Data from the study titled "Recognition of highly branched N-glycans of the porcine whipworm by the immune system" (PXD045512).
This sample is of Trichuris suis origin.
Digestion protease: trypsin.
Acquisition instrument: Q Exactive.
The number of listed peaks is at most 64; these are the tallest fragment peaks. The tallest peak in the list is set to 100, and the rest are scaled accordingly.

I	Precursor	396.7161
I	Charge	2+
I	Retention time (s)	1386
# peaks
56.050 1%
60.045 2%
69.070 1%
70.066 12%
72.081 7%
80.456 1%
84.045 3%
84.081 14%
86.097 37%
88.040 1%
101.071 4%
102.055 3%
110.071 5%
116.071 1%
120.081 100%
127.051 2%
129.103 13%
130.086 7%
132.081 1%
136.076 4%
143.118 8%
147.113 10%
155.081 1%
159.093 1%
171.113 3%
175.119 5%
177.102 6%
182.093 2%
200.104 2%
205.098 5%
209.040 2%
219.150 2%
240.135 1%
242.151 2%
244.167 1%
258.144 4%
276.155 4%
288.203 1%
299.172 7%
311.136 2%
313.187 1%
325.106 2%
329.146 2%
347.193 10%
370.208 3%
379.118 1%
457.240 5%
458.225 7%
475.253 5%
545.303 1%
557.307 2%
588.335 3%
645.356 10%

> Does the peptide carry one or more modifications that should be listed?
No modifications to list.

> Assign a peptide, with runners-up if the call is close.
FGIQAEK [confident, 99%]

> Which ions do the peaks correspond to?
147.113: y(1) +K; 276.155: y(2) +E; 347.193: y(3) +A; 475.253: y(4) +Q; 588.335: y(5) +I; 645.356: y(6) +G; 205.098: b(2) +FG; 129.103: y(1)-18; 130.086: y(1)-17; 258.144: y(2)-18; 457.240: y(4)-18; 458.225: y(4)-17; 177.102: a(2); 143.118: internal GI-28; 171.113: internal GI; 200.104: internal QA; 242.151: internal IQ; 299.172: internal GIQ; 311.136: internal QAE-18; 313.187: internal IQA; 329.146: internal QAE; 370.208: internal GIQA; 84.045: immonium E-18; 84.081: immonium K-17; 86.097: immonium L/I; 101.071: immonium Q; 102.055: immonium E; 120.081: immonium F

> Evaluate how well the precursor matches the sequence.
m/z calculated: 396.7162. Resulting error: -0.1 ppm.

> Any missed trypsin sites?
Missed sites: 0.

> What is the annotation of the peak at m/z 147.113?
At m/z 147.113 the ion is y(1), which denotes the last residue (K), charge 1+.